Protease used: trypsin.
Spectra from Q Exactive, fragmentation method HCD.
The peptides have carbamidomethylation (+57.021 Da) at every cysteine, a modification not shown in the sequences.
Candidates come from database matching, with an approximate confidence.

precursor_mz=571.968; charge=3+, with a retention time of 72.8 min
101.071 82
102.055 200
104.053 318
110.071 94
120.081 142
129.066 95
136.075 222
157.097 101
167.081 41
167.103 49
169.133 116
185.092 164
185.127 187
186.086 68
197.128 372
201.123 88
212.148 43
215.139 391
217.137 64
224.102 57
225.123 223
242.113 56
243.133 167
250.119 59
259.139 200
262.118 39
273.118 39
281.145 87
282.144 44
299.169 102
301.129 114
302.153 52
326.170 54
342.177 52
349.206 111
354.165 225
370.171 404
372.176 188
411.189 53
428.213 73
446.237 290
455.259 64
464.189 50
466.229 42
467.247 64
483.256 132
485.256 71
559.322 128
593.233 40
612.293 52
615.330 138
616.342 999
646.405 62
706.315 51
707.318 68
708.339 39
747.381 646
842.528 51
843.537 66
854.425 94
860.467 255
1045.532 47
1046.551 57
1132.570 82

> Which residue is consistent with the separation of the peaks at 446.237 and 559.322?
The separation is 113.085, consistent with leucine or isoleucine (L/I) at residue mass 113.084.

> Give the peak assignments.
Imm-Q = 101.071 | a1 = 102.055 | Imm-M = 104.053 | Imm-F = 120.081 | int(PS-CO) = 157.097 | int(PS-H2O) = 167.081 | int(PS) = 185.092 | y1 = 185.127 | int(GQ) = 186.086 | a2 = 215.139 | int(PSG-H2O) = 224.102 | b2-H2O = 225.123 | int(PSG) = 242.113 | b2 = 243.133 | int(FN) = 262.118 | int(SGQ) = 273.118 | y2-NH3 = 282.144 | y2 = 299.169 | int(LMG) = 302.153 | b3-H2O = 354.165 | int(PSGQ) = 370.171 | b3 = 372.176 | y3 = 446.237 | b4-H2O = 467.247 | int(PSGQL) = 483.256 | b4 = 485.256 | y4 = 559.322 | y5 = 616.342 | y6 = 747.381 | b8 = 854.425 | y7 = 860.467 | y9 = 1045.532 | y10 = 1132.570

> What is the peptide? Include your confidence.
  EIELPSGQLMGLFNR[Label:13C(6)15N(4)]	0.99